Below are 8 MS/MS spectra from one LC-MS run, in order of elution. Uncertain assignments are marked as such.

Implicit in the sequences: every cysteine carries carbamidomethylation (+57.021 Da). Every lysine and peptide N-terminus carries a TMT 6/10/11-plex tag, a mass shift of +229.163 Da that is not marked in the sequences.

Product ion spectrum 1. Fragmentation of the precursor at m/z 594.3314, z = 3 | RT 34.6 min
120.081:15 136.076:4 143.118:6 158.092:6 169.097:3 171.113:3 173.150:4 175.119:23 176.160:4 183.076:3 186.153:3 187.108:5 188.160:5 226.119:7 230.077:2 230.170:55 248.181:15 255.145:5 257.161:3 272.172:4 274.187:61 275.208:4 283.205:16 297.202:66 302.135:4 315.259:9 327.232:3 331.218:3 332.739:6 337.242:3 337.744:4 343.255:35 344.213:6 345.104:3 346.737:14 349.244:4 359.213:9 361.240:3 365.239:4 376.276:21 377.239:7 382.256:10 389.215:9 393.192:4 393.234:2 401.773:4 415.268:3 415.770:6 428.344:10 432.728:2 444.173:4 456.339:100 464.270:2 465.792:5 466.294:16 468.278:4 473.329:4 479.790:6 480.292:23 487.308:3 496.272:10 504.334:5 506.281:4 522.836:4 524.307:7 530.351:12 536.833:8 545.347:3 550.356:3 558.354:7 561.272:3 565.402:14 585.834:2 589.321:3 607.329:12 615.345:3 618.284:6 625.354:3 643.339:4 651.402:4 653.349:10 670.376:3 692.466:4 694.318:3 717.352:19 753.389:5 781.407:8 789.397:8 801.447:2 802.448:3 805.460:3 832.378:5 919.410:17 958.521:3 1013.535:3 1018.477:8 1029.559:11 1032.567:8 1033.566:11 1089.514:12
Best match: LLHVAVSDVNDDVR
Probability: 99%
Molecular formula: C74[13C]4H130N21[15N]O25; Calculated monoisotopic mass: 1779.9682 Da; Precursor mass error: +2.3 ppm; Backbone bonds with an ion: 12 of 13
Peaks accounted for: 175.119: y1 +R; 274.187: y2 +V; 389.215: y3 +D; 618.284: y5 +ND; 717.352: y6 +V; 832.378: y7 +D; 919.410: y8 +S; 1018.477: y9 +V; 1089.514: y10 +A; 343.255: b1 +L; 456.339: b2 +L; 297.202: b3++ +H; 692.466: b4 +V; 346.737: b4++; 382.256: b5++ +A; 158.092: y1-NH3; 257.161: y2-NH3; 315.259: a1; 428.344: a2; 565.402: a3; 143.118: internal VA-CO; 169.097: internal VS-H2O; 171.113: internal VA; 187.108: internal VS; 230.077: internal ND; 302.135: internal VSD; 345.104: internal NDD; 444.173: internal DVND; 230.170: whole tag

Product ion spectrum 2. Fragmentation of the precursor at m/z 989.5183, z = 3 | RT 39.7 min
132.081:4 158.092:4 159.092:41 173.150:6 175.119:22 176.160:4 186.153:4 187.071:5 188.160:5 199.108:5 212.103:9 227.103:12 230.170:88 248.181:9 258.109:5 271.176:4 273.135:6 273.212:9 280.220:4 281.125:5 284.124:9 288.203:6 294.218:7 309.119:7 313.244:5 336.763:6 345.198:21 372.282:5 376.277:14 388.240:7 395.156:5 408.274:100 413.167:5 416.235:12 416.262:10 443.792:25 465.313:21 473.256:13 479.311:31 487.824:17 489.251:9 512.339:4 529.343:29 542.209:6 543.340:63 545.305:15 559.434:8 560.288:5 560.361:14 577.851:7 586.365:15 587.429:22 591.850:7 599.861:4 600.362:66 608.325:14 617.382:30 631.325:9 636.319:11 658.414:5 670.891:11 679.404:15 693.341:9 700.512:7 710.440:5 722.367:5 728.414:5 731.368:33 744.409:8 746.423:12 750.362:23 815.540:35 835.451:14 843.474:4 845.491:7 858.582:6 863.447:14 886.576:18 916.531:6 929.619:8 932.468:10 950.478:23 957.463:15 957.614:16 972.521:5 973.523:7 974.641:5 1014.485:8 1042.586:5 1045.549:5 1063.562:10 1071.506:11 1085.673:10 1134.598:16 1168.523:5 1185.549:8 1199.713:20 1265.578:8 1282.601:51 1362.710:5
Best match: KIDAAQNWLADPNGGPEGEEQIR
Probability: 99%
Molecular formula: C123[13C]8H206N34[15N]2O42; Calculated monoisotopic mass: 2965.5299 Da; Precursor mass error: +1.1 ppm; Backbone bonds with an ion: 17 of 22
Peaks accounted for: 175.119: y1 +R; 288.203: y2 +I; 416.262: y3 +Q; 545.305: y4 +E; 731.368: y6 +GE; 957.463: y8 +PE; 1014.485: y9 +G; 1071.506: y10 +G; 1185.549: y11 +N; 1282.601: y12 +P; 587.429: b1 +K; 294.218: b1++; 700.512: b2 +I; 815.540: b3 +D; 408.274: b3++; 886.576: b4 +A; 443.792: b4++; 957.614: b5 +A; 479.311: b5++; 1085.673: b6 +Q; 543.340: b6++; 1199.713: b7 +N; 600.362: b7++; 158.092: y1-NH3; 271.176: y2-NH3; 1168.523: y11-NH3; 1265.578: y12-NH3; 591.850: b7-NH3++; 1045.549: b16-NH3++; 559.434: a1; 858.582: a4; 929.619: a5; 187.071: internal DA; 199.108: internal PE-CO; 212.103: internal PN; 227.103: internal PE; 258.109: internal EQ; 284.124: internal ADP; 413.167: internal PEGE; 542.209: internal PEGEE; 159.092: immonium W; 230.170: whole tag

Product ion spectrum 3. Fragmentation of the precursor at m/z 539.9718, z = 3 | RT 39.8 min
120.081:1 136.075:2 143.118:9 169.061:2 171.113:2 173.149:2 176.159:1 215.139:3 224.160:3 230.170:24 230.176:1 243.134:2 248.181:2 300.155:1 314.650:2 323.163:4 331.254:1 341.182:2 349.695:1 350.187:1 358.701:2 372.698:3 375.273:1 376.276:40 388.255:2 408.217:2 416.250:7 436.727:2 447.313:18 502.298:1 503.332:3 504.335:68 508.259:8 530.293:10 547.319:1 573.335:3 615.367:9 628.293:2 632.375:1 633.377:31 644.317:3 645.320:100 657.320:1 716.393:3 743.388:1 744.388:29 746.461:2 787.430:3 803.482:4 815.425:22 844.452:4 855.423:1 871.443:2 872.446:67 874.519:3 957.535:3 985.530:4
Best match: WNDVAGLEGAK
Probability: 99%
Molecular formula: C67[13C]8H118N16[15N]2O21; Calculated monoisotopic mass: 1616.8928 Da; Precursor mass error: +0.5 ppm; Backbone bonds with an ion: 10 of 10
Peaks accounted for: 376.276: y1 +K; 447.313: y2 +A; 224.160: y2++; 504.335: y3 +G; 633.377: y4 +E; 746.461: y5 +L; 803.482: y6 +G; 874.519: y7 +A; 416.250: b1 +W; 530.293: b2 +N; 645.320: b3 +D; 744.388: b4 +V; 815.425: b5 +A; 872.446: b6 +G; 985.530: b7 +L; 615.367: y4-H2O; 628.293: b3-NH3; 855.423: b6-NH3; 388.255: a1; 502.298: a2; 716.393: a4; 787.430: a5; 844.452: a6; 957.535: a7; 143.118: internal VA-CO; 171.113: internal VA; 215.139: internal LE-CO; 243.134: internal LE; 300.155: internal GLE; 230.170: whole tag

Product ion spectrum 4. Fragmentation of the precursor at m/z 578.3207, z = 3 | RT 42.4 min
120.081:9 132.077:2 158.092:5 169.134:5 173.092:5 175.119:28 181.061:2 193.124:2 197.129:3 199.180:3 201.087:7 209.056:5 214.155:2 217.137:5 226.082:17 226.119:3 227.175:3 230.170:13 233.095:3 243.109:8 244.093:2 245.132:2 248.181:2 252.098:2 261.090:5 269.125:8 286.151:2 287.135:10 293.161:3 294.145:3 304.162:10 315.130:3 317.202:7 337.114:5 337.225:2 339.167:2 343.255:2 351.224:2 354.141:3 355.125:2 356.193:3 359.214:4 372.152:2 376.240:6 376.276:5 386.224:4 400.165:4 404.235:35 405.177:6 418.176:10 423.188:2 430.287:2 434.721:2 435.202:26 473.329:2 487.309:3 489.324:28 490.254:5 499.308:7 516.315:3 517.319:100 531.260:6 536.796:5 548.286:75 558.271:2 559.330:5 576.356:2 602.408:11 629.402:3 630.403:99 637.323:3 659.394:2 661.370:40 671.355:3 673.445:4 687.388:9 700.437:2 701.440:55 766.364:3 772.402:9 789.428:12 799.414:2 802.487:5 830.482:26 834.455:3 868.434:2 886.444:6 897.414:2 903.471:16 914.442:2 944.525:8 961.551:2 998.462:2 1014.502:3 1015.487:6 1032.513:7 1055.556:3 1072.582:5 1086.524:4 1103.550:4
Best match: SSLLAENQILMER
Probability: 99%
Molecular formula: C71[13C]4H130N19[15N]O24S; Calculated monoisotopic mass: 1731.9392 Da; Precursor mass error: +0.6 ppm; Backbone bonds with an ion: 12 of 12
Peaks accounted for: 175.119: y1 +R; 304.162: y2 +E; 435.202: y3 +M; 548.286: y4 +L; 661.370: y5 +I; 789.428: y6 +Q; 903.471: y7 +N; 1032.513: y8 +E; 1103.550: y9 +A; 317.202: b1 +S; 404.235: b2 +S; 517.319: b3 +L; 630.403: b4 +L; 701.440: b5 +A; 830.482: b6 +E; 944.525: b7 +N; 1072.582: b8 +Q; 158.092: y1-NH3; 286.151: y2-H2O; 287.135: y2-NH3; 418.176: y3-NH3; 531.260: y4-NH3; 772.402: y6-NH3; 886.444: y7-NH3; 1014.502: y8-H2O; 1015.487: y8-NH3; 1086.524: y9-NH3; 386.224: b2-H2O; 499.308: b3-H2O; 1055.556: b8-NH3; 376.240: a2; 489.324: a3; 602.408: a4; 673.445: a5; 802.487: a6; 173.092: internal AE-CO; 199.180: internal LL-CO; 201.087: internal AE; 217.137: internal LM-CO; 226.082: internal EN-H2O; 227.175: internal LL; 233.095: internal ME-CO; 243.109: internal NQ; 244.093: internal EN; 245.132: internal LM; 261.090: internal ME; 315.130: internal AEN; 354.141: internal ENQ-H2O; 356.193: internal NQI; 372.152: internal ENQ; 230.170: whole tag

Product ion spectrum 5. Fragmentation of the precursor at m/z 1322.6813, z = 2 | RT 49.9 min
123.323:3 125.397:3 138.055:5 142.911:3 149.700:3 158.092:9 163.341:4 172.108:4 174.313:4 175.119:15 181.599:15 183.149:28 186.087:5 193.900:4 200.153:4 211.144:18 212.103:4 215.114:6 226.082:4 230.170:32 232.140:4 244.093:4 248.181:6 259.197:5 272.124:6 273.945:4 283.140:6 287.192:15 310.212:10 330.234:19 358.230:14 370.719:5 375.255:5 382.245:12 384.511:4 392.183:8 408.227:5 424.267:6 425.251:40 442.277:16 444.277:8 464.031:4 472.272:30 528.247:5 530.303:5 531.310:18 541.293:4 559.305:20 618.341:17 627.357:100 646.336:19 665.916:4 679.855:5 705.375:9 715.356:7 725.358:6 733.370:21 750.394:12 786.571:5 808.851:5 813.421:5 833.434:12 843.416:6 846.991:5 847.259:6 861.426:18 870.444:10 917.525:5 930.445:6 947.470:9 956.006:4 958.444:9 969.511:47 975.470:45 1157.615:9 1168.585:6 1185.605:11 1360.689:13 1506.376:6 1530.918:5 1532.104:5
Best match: GANSSSQNPLVYLDVGADGQPLGR
Probability: 99%
Molecular formula: C110[13C]4H183N32[15N]O39; Calculated monoisotopic mass: 2643.3455 Da; Precursor mass error: +0.9 ppm; Backbone bonds with an ion: 17 of 23
Peaks accounted for: 175.119: y1 +R; 232.140: y2 +G; 442.277: y4 +PL; 627.357: y6 +GQ; 813.421: y8 +AD; 870.444: y9 +G; 969.511: y10 +V; 1360.689: y13 +YLD; 287.192: b1 +G; 358.230: b2 +A; 472.272: b3 +N; 559.305: b4 +S; 646.336: b5 +S; 733.370: b6 +S; 861.426: b7 +Q; 975.470: b8 +N; 1185.605: b10 +PL; 158.092: y1-NH3; 215.114: y2-NH3; 424.267: y4-H2O; 425.251: y4-NH3; 725.358: y7-NH3; 541.293: b4-H2O; 715.356: b6-H2O; 843.416: b7-H2O; 958.444: b8-NH3; 1168.585: b10-NH3; 259.197: a1; 330.234: a2; 444.277: a3; 531.310: a4; 618.341: a5; 705.375: a6; 833.434: a7; 947.470: a8; 1157.615: a10; 183.149: internal PL-CO; 186.087: internal AN; 211.144: internal PL; 212.103: internal NP; 244.093: internal GAD; 272.124: internal DVG; 283.140: internal GQP; 310.212: internal PLV; 392.183: internal YLD; 230.170: whole tag

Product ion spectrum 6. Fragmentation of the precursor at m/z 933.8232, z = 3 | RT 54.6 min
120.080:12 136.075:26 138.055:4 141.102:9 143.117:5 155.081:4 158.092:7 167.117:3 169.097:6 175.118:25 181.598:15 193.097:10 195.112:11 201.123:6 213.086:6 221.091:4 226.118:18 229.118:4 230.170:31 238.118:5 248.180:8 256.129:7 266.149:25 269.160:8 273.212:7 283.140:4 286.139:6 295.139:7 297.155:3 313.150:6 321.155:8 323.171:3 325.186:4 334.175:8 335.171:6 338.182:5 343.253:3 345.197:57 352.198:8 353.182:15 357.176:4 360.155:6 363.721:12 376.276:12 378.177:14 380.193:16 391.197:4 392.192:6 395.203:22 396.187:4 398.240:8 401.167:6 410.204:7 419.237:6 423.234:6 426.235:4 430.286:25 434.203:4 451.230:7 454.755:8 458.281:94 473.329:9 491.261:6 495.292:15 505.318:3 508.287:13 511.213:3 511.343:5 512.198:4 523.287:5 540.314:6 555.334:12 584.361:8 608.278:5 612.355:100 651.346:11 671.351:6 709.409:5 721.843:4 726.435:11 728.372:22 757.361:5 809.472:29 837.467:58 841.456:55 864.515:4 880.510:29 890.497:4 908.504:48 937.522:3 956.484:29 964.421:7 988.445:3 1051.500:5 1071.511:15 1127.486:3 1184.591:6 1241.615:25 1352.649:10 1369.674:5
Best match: DLPGPQAPPASGLQGLDDIGYIGYR
Probability: 99%
Molecular formula: C123[13C]4H196N31[15N]O39; Calculated monoisotopic mass: 2798.4442 Da; Precursor mass error: +1.3 ppm; Backbone bonds with an ion: 19 of 24
Peaks accounted for: 175.118: y1 +R; 338.182: y2 +Y; 395.203: y3 +G; 508.287: y4 +I; 671.351: y5 +Y; 728.372: y6 +G; 841.456: y7 +I; 956.484: y8 +D; 1071.511: y9 +D; 1184.591: y10 +L; 1241.615: y11 +G; 1369.674: y12 +Q; 345.197: b1 +D; 458.281: b2 +L; 555.334: b3 +P; 612.355: b4 +G; 709.409: b5 +P; 837.467: b6 +Q; 908.504: b7 +A; 158.092: y1-NH3; 321.155: y2-NH3; 378.177: y3-NH3; 491.261: y4-NH3; 1352.649: y12-NH3; 890.497: b7-H2O; 430.286: a2; 584.361: a4; 809.472: a6; 880.510: a7; 141.102: internal AP-CO; 155.081: internal PG; 167.117: internal PP-CO; 169.097: internal AP; 193.097: internal GY-CO; 195.112: internal PP; 201.123: internal LD-CO; 221.091: internal GY; 226.118: internal PQ; 229.118: internal LD; 238.118: internal PAS-H2O; 256.129: internal PAS; 266.149: internal APP; 283.140: internal GPQ; 286.139: internal GLD; 297.155: internal PQA; 313.150: internal PASG; 334.175: internal IGY; 353.182: internal PPAS; 380.193: internal PGPQ; 391.197: internal GYIG; 401.167: internal GLDD; 410.204: internal PPASG; 426.235: internal PASGL; 451.230: internal PGPQA; 523.287: internal PPASGL; 136.075: immonium Y; 230.170: whole tag

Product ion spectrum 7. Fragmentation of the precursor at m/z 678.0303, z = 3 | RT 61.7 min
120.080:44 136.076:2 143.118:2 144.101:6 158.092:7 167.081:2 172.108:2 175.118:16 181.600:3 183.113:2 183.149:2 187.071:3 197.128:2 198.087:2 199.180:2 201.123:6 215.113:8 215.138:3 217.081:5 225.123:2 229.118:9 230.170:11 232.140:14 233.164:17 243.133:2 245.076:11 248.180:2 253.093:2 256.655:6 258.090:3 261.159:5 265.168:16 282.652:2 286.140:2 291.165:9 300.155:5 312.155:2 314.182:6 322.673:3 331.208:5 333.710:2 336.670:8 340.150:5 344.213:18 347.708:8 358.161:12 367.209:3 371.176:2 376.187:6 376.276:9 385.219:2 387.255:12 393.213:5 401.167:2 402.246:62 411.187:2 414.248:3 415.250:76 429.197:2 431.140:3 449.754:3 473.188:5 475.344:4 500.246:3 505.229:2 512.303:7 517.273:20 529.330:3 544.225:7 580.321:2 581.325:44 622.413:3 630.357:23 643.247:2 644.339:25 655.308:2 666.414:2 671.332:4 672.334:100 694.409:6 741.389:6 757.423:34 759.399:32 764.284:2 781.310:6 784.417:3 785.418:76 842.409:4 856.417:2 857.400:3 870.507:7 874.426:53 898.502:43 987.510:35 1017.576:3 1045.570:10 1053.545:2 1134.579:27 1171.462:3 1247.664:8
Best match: NAPCILFIDEIDAVGR
Probability: 99%
Molecular formula: C87[13C]4H147N22[15N]O27S; Calculated monoisotopic mass: 2031.0662 Da; Precursor mass error: +1.4 ppm; Backbone bonds with an ion: 15 of 15
Peaks accounted for: 175.118: y1 +R; 232.140: y2 +G; 331.208: y3 +V; 402.246: y4 +A; 517.273: y5 +D; 630.357: y6 +I; 759.399: y7 +E; 874.426: y8 +D; 987.510: y9 +I; 1134.579: y10 +F; 1247.664: y11 +L; 344.213: b1 +N; 415.250: b2 +A; 512.303: b3 +P; 672.334: b4 +C; 785.418: b5 +I; 898.502: b6 +L; 1045.570: b7 +F; 158.092: y1-NH3; 215.113: y2-NH3; 314.182: y3-NH3; 385.219: y4-NH3; 500.246: y5-NH3; 741.389: y7-H2O; 856.417: y8-H2O; 857.400: y8-NH3; 655.308: b4-NH3; 387.255: a2; 644.339: a4; 757.423: a5; 870.507: a6; 1017.576: a7; 187.071: internal DA; 201.123: internal ID-CO; 215.138: internal EI-CO; 217.081: internal DE-CO; 225.123: internal EI-H2O; 229.118: internal ID; 233.164: internal LF-CO; 243.133: internal EI; 245.076: internal DE; 258.090: internal PC; 261.159: internal LF; 286.140: internal DAV; 300.155: internal IDA; 340.150: internal IDE-H2O; 358.161: internal IDE; 371.176: internal PCI; 376.187: internal FID; 429.197: internal EIDA; 473.188: internal DEID; 505.229: internal FIDE; 120.080: immonium F; 230.170: whole tag

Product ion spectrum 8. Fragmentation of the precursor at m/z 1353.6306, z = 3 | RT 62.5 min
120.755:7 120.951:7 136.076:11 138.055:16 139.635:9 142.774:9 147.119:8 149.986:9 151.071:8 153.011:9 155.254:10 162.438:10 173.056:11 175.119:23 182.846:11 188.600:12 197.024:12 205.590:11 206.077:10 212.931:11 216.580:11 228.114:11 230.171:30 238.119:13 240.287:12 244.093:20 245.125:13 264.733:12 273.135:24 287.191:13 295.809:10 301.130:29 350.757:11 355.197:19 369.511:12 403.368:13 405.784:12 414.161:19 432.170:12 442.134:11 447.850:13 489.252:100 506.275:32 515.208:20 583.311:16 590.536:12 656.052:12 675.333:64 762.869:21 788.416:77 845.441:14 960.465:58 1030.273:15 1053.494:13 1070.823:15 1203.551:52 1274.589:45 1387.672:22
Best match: GSDWLGDQDAIHYM[Oxidation]TEQAPASVVELENYGMPFSR
Probability: 45%
Runners-up: GSDWLGDQDAIHYMTEQAPASVVELENYGM[Oxidation]PFSR (prob. 45%)
Positional isomers that this scan does not fully resolve.
Peaks accounted for (best match): 175.119: y1 +R; 506.275: y4 +PFS; 287.191: b1 +G; 489.252: b3 +SD; 675.333: b4 +W; 788.416: b5 +L; 845.441: b6 +G; 960.465: b7 +D; 1203.551: b9 +QD; 1274.589: b10 +A; 1387.672: b11 +I; 762.869: b12++ +H; 245.125: y2-NH3; 1053.494: y19-H2O++; 173.056: internal GD; 244.093: internal DQ; 273.135: internal HY-CO; 301.130: internal HY; 355.197: internal PASV; 583.311: internal PASVVE; 136.076: immonium Y; 230.171: whole tag

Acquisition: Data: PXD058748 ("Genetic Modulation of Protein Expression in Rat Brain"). Species of origin: Rattus norvegicus. Experimental condition: material: whole brain. Digested with trypsin. The spectra come from Orbitrap Fusion, and fragmentation was by HCD.